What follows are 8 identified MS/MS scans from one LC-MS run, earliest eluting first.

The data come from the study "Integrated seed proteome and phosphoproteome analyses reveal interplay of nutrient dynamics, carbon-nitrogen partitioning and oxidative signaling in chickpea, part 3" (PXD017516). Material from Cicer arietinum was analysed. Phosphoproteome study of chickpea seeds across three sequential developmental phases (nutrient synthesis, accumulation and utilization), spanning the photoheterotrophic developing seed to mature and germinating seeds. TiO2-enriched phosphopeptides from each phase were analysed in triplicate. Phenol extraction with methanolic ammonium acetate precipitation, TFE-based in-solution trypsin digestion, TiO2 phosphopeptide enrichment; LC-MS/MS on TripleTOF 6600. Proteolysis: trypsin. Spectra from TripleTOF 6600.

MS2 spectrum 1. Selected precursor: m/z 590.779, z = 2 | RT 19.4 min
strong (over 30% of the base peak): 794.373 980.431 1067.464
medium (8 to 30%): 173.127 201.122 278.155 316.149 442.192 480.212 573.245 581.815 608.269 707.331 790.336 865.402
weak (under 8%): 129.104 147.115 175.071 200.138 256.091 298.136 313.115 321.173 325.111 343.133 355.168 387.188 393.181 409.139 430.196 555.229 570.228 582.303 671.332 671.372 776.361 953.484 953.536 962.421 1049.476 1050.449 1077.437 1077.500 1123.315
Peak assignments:
ion	m/z
y1	147.115
y2	278.155
y3	393.181
y4	480.212
y5	608.269
y6	707.331
y7	794.373
y8	865.402
y9	980.431
y10	1067.464
b2	201.122
b3	316.149
b4	387.188
y7-H2O	776.361
y9-H2O	962.421
y10-H2O	1049.476
y10-NH3	1050.449
b3-H2O	298.136
a2	173.127
Call: ISDASVQSDMK, 99%

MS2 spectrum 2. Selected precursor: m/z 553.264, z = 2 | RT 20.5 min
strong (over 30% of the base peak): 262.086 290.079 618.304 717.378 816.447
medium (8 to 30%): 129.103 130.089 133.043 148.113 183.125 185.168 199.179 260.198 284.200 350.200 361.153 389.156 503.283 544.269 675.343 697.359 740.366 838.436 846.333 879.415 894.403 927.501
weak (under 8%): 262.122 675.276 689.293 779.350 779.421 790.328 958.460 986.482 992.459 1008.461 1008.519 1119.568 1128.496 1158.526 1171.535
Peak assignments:
ion	m/z
y2	260.198
y5	503.283
y6	618.304
y7	717.378
y8	816.447
b2	290.079
b3	389.156
b8	846.333
y1-H2O	129.103
a1	133.043
a2	262.086
a3	361.153
Call: C[Carbamidomethyl]EVVDGGELK, 99%
Protein: Pyruvate kinase (LOC101509391, A0A1S2Z4X0) | Protein positions: 245-254

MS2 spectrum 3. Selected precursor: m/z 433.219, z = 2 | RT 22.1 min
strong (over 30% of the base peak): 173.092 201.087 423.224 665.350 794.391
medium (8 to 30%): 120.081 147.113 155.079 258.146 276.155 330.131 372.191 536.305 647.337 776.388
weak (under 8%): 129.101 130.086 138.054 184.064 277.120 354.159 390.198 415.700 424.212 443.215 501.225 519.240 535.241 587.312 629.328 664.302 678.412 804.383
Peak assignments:
ion	m/z
y1	147.113
y2	276.155
y3	423.224
y4	536.305
y5	665.350
y6	794.391
b2	201.087
b3	330.131
b4	443.215
y1-H2O	129.101
y1-NH3	130.086
y2-H2O	258.146
y5-H2O	647.337
y6-H2O	776.388
a2	173.092
parent-H2O^2	424.212
internal FE	277.120
Imm-F	120.081
Call: AEELFEK, 99%
Protein: Adenosylhomocysteinase (ahc, Q5DUG9) | Protein positions: 153-159

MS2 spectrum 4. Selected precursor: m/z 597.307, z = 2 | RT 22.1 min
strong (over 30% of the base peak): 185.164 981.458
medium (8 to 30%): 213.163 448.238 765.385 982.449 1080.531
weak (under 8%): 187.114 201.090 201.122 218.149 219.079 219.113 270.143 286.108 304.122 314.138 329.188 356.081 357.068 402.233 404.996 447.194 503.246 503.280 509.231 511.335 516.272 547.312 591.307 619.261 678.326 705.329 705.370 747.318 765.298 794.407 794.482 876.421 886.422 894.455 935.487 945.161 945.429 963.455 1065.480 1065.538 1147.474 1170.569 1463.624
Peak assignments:
ion	m/z
y2	218.149
y4	448.238
y5	547.312
y7	765.385
y9	981.458
y10	1080.531
b2	213.163
b5	516.272
y2-NH3	201.122
y3-H2O	329.188
y8-H2O	876.421
y9-H2O	963.455
a2	185.164
internal EA	201.090
internal SM	219.079
internal ESMV	447.194
Call: LVSESMVTEAK, 99%
Protein: Pentatricopeptide repeat-containing protein At1g55890, mitochondrial (LOC101498517, A0A1S2YIF1) | Protein positions: 346-356

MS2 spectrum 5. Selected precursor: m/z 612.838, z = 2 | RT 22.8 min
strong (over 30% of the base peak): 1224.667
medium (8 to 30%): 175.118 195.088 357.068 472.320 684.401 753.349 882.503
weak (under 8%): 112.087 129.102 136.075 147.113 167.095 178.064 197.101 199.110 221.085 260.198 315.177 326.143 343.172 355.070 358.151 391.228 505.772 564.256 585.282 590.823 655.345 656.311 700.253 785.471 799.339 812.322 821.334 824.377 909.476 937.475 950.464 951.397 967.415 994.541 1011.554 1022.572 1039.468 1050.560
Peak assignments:
ion	m/z
y1	175.118
y4	472.320
y6	684.401
y8	882.503
y9	1011.554
b3	343.172
b7	753.349
b8	824.377
b9	937.475
b10	1050.560
b2-NH3	197.101
b3-NH3	326.143
a3	315.177
a9	909.476
parent	1224.667
Imm-R-NH3	112.087
Call: GREPTPDALLR, 99%
Protein: oligopeptidase A (LOC101507357, A0A1S2YZW8) | Protein positions: 773-783

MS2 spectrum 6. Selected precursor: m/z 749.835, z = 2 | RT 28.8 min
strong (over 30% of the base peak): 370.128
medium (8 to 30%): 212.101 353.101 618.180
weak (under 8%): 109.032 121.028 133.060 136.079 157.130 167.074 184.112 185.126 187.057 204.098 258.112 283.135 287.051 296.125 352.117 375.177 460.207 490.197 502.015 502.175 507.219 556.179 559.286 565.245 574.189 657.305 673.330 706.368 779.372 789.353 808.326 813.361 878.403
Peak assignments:
ion	m/z
y1	133.060
y2	296.125
y4	507.219
b2	185.126
b8	878.403
y4-NH3	490.197
b7-H2O	789.353
Call: ALEGYC[Carbamidomethyl]LANPNYN, 90%
Protein: Disease resistance response protein DRRG49-C (DRR49a, A0A1S2XDV2) | Protein positions: 146-158

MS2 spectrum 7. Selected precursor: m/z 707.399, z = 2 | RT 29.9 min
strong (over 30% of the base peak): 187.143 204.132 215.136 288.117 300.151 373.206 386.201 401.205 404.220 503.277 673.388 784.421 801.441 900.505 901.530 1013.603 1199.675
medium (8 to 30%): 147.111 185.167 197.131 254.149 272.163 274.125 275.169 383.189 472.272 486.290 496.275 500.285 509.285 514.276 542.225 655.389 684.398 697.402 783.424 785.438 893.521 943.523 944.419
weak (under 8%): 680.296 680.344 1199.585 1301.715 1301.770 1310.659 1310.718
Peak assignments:
ion	m/z
y1	147.111
y2	204.132
y3	275.169
y4	404.220
y5	503.277
y7	673.388
y8	801.441
y9	900.505
y10	1013.603
y12	1199.675
b2	215.136
b3	272.163
b4	401.205
b5	514.276
y4-H2O	386.201
y7-H2O	655.389
y8-H2O	783.424
y8-NH3	784.421
b2-H2O	197.131
b3-H2O	254.149
b4-H2O	383.189
b5-H2O	496.275
b9-H2O	893.521
a2	187.143
a4	373.206
a5	486.290
internal TGE	288.117
internal GEL	300.151
Call: ITGELVQGIVEAGK, 99%
Protein: glutamate-1-semialdehyde 2,1-aminomutase (LOC101493324, A0A1S2Y8X1) | Protein positions: 375-388

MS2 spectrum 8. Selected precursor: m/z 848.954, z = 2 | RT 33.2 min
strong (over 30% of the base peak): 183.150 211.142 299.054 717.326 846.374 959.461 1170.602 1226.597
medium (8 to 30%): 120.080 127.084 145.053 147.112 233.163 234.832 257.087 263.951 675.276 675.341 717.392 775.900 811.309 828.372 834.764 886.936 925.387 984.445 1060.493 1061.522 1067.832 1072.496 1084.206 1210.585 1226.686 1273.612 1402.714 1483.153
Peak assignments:
ion	m/z
y1	147.112
y6	717.326
y7	846.374
y8	959.461
y11	1226.597
y7-H2O	828.372
a2	233.163
Imm-F	120.080
Call: FLPIGPLIENNNNNK, 90%
Protein: UDP-glycosyltransferase (UGT83G3, A0A067XU00) | Protein positions: 228-242